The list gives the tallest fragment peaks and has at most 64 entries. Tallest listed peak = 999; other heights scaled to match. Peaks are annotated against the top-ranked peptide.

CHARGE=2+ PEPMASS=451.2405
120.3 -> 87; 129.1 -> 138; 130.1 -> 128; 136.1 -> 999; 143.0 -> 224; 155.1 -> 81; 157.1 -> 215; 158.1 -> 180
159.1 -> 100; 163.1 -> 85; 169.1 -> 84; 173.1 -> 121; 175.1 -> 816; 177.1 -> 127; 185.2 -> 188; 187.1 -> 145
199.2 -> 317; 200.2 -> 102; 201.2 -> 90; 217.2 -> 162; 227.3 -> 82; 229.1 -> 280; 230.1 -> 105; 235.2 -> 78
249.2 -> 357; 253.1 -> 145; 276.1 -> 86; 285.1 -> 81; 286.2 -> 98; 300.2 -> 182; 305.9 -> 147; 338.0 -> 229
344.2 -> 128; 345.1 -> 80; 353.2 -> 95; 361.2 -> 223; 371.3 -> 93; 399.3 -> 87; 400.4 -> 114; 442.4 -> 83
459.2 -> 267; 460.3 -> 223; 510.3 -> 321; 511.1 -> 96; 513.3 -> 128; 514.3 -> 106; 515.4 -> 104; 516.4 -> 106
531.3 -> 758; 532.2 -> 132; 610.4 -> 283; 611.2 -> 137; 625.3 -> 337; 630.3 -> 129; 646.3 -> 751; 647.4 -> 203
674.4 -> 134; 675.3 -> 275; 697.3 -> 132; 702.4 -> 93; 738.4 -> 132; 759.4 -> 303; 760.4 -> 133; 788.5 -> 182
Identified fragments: 143.0 [b2], 157.1 [y1-H2O], 175.1 [y1], 353.2 [b4-H2O], 361.2 [y3], 371.3 [b4], 442.4 [precursor-H2O++], 460.3 [y4], 513.3 [y5-H2O or a6], 531.3 [y5], 532.2 [y5 isotope], 646.3 [y6], 647.4 [y6 isotope], 759.4 [y7], 760.4 [y7 isotope]
Hits:
  AALDAVADR (0.99)
Modifications: none
Formula: C37H64N12O14
Calculated mass: 900.4665 Da
Share of listed intensity explained: 35%
Stretches of unproven order: A7-D8

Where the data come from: The material is from Mycolicibacterium smegmatis. The sample: material: whole cells; medium: Middlebrook 7H9; time: mid-exponential phase (OD600 0.8); genotype: nagA deletion mutant. Proteolysis: trypsin. Acquired on Orbitrap Fusion. Expect fragment mass errors of up to 0.5 m/z.